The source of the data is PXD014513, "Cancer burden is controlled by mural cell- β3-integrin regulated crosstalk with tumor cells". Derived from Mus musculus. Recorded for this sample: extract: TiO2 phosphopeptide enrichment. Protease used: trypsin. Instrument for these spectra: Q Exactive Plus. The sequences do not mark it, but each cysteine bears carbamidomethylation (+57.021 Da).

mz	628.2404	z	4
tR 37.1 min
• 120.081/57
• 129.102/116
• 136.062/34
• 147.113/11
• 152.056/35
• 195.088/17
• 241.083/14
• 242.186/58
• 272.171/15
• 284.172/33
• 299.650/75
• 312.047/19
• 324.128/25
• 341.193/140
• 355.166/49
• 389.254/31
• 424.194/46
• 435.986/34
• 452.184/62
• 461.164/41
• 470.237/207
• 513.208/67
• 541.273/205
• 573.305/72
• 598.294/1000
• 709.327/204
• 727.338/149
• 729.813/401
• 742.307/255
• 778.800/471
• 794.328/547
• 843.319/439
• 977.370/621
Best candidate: LKFS(+79.97)DEEDGRDS(+79.97)DEEGAEGHK
Est. probability: 99%
Modifications: phosphorylation on S4 and phosphorylation on S12
Formula: C95H146N28O48P2
Calculated monoisotopic mass: 2508.9320 Da
Error: +0.2 ppm
Explained intensity: 65%
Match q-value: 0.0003
Protein: Protein PRRC2A (Prrc2a, Q7TSC1)
Position in protein: 339-359
Protein's organism: Mus musculus
Observed mass: 2508.932 Da
Order not fixed by the main ion series: L1-K2, S4-E14
Marked peaks:
598.294: y6
778.800: b13-H3PO4++
843.319: b14-H3PO4++
742.307: y14-H3PO4++
470.237: y4
541.273: y5
709.327: y7-H2O
727.338: y7
341.193: y3
129.102: y1-H2O
299.650: y6++
573.305: b5-H3PO4
242.186: b2
120.081: imm F
355.166: y7-H2O++
284.172: y2
389.254: b3
324.128: internal EGH
195.088: internal GH
147.113: y1